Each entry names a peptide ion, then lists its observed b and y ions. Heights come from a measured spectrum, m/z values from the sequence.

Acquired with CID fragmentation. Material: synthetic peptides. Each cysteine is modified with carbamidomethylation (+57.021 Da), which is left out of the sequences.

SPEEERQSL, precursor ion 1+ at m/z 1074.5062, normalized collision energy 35
443.177 80 b4
503.294 500 y4
572.220 100 b5
632.336 999 y5
728.321 470 b6
761.379 799 y6
856.380 150 b7
890.421 599 y7
943.412 240 b8
987.474 70 y8

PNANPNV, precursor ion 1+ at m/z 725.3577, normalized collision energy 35
212.103 80 b2
283.140 80 b3
329.182 300 y3
397.183 999 b4
443.225 140 y4
494.236 70 b5
514.262 50 y5
608.279 180 b6
628.305 20 y6

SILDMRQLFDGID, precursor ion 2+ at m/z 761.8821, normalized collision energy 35
304.150 18 y3
419.177 53 y4
429.234 18 b4
547.769 35 y9²⁺
552.797 35 b9²⁺
560.275 53 b5
566.246 140 y5
610.311 70 b10²⁺
638.821 631 b11²⁺
661.824 88 y11²⁺
679.330 53 y6
695.363 999 b12²⁺
716.376 140 b6
718.366 35 y12²⁺
807.388 35 y7
844.435 53 b7
957.519 350 b8
963.489 53 y8
1094.530 53 y9
1104.587 298 b9
1209.557 53 y10
1219.614 140 b10
1276.635 228 b11
1322.641 18 y11

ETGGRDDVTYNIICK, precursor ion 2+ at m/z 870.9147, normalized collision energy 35
307.143 400 y2
420.228 330 y3
466.209 10 b9²⁺
501.242 60 b5
533.312 100 y4
547.741 40 b10²⁺
563.284 20 y9²⁺
604.763 230 b11²⁺
616.269 200 b6
647.354 260 y5
661.305 250 b12²⁺
717.847 50 b13²⁺
727.359 20 y12²⁺
731.295 509 b7
755.870 110 y13²⁺
797.862 120 b14²⁺
806.393 909 y14²⁺
810.418 170 y6
830.364 310 b8
911.466 240 y7
931.412 140 b9
1010.534 420 y8
1094.475 280 b10
1125.561 190 y9
1208.518 310 b11
1240.588 80 y10
1321.602 719 b12
1434.686 999 b13
1594.717 120 b14

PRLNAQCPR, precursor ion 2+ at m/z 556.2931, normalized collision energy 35
175.119 59 y1
241.148 20 b4²⁺
254.161 294 b2
272.172 196 y2
340.696 59 b6²⁺
367.245 39 b3
373.174 39 y6²⁺
420.711 39 b7²⁺
432.202 176 y3
469.237 39 b8²⁺
481.288 118 b4
507.767 196 y8²⁺
560.261 78 y4
631.298 215 y5
680.384 353 b6
745.341 372 y6
840.414 313 b7
858.425 999 y7
937.467 78 b8

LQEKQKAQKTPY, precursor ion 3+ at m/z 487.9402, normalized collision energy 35
182.081 20 y1
242.150 220 b2
279.134 430 y2
354.190 70 y6²⁺
371.193 80 b3
378.224 80 b6²⁺
380.182 80 y3
413.743 130 b7²⁺
418.237 80 y7²⁺
477.772 30 b8²⁺
482.267 380 y8²⁺
499.287 10 b4
508.277 60 y4
541.819 330 b9²⁺
546.314 280 y9²⁺
592.343 430 b10²⁺
610.835 999 y10²⁺
627.346 60 b5
636.335 70 y5
640.870 100 b11²⁺
674.865 260 y11²⁺
707.372 120 y6
755.441 70 b6
835.467 20 y7

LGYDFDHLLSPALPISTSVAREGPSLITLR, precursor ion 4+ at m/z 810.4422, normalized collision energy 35
537.766 10 b9²⁺
571.338 10 y10²⁺
581.282 30 b10²⁺
599.679 290 y17³⁺
606.857 20 y11²⁺
629.809 20 b11²⁺
637.374 50 y18³⁺
656.391 60 y12²⁺
665.327 180 b12²⁺
693.404 320 y20³⁺
699.907 70 y13²⁺
721.869 290 b13²⁺
750.431 220 y14²⁺
770.396 40 b14²⁺
793.947 110 y15²⁺
795.081 150 b22³⁺
797.804 10 y23³⁺
799.504 20 y7
826.938 20 b15²⁺
850.489 50 y16²⁺
870.454 60 b16²⁺
881.832 10 y25³⁺
899.015 999 y17²⁺
930.855 20 y26³⁺
950.839 20 b27³⁺
955.557 70 y18²⁺
961.441 30 b8
964.494 10 b18²⁺
969.198 20 y27³⁺
984.522 30 b28³⁺
985.568 10 y9
991.076 40 y19²⁺
1023.552 40 y28³⁺
1039.602 120 y20²⁺
1042.559 10 y29³⁺
1074.526 40 b9
1083.118 60 y21²⁺
1161.557 70 b10
1329.647 30 b12
1442.731 70 b13

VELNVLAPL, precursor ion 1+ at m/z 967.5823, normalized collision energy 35
456.245 23 b4
512.344 12 y5
555.314 58 b5
626.387 128 y6
668.398 105 b6
739.471 999 y7
836.488 23 b8

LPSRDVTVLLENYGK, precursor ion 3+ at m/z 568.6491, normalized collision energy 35
204.134 20 y2
227.642 70 b4²⁺
334.690 30 b6²⁺
362.187 110 y6²⁺
367.198 40 y3
385.214 100 b7²⁺
418.729 250 y7²⁺
434.748 619 b8²⁺
454.277 30 b4
468.263 120 y8²⁺
481.241 190 y4
491.290 999 b9²⁺
518.787 80 y9²⁺
547.832 539 b10²⁺
610.283 849 y5
612.353 190 b11²⁺
668.373 100 b6
669.375 90 b12²⁺
723.367 899 y6
747.402 20 y13²⁺
750.906 160 b13²⁺
769.420 140 b7
779.417 90 b14²⁺
795.928 160 y14²⁺
836.451 430 y7
868.489 290 b8
935.520 80 y8
981.573 100 b9
1036.567 10 y9